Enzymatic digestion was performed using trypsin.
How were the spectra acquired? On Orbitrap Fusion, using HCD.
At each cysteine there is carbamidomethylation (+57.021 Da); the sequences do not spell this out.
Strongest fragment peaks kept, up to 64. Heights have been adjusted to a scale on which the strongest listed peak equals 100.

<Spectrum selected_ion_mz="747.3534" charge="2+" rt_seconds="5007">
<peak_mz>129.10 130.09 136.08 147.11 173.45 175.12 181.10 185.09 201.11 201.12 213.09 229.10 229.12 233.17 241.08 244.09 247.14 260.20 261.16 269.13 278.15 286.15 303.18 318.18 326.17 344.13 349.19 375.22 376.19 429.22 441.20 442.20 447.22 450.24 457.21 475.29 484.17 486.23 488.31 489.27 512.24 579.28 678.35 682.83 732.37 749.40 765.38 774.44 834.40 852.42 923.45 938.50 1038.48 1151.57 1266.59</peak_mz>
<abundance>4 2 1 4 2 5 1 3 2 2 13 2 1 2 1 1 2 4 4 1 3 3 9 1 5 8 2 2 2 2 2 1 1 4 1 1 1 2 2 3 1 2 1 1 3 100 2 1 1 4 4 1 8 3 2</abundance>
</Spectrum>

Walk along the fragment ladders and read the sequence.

Since the precursor at m/z 747.3534 has charge 2+, its neutral mass is 1492.692 Da.

y ions, from the C-terminus, starting at water plus a proton (19.018):
y1 147.11: +128.09 = K
y2 278.15: +131.04 = M
y3 349.19: +71.04 = A
y4 450.24: +101.05 = T
y5 579.28: +129.04 = E
y6 678.35: +99.07 = V
y7 765.38: +87.03 = S
y8 852.42: +87.04 = S
y9 923.45: +71.03 = A
Beyond the last y ion, up to the whole peptide (MH+): 570.25 = a stretch that the mass alone does not identify

b ladder, read from the N-terminal end, beginning with a proton (1.007):
b2 229.10: +228.09 = possibly D + L/I, or E + V, or M + P, or N + N (order not shown)
b3 344.13: +115.03 = D
b4 457.21: +113.08 = L/I

From b 457.21, y 923.45 and the neutral mass: 114.05 = N

These steps get as far as (228.09 Da)DLNASSVETAMK, leaving the gaps open. L = Leu or Ile.

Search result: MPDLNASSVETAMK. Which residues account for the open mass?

MP accounts for the 228.09 gap (calc. 228.093).
The whole peptide comes to 1492.690 Da, against 1492.692 measured.

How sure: 99%
Fragment ions: y1-H2O = 129.10, y1-NH3 = 130.09, y1 = 147.11, a2 = 201.11, b2 = 229.10, y2 = 278.15, b3 = 344.13, y3 = 349.19, a4 = 429.22, y4 = 450.24, b4 = 457.21, y5 = 579.28, y6 = 678.35, y7 = 765.38, y8-H2O = 834.40, y8 = 852.42, y9 = 923.45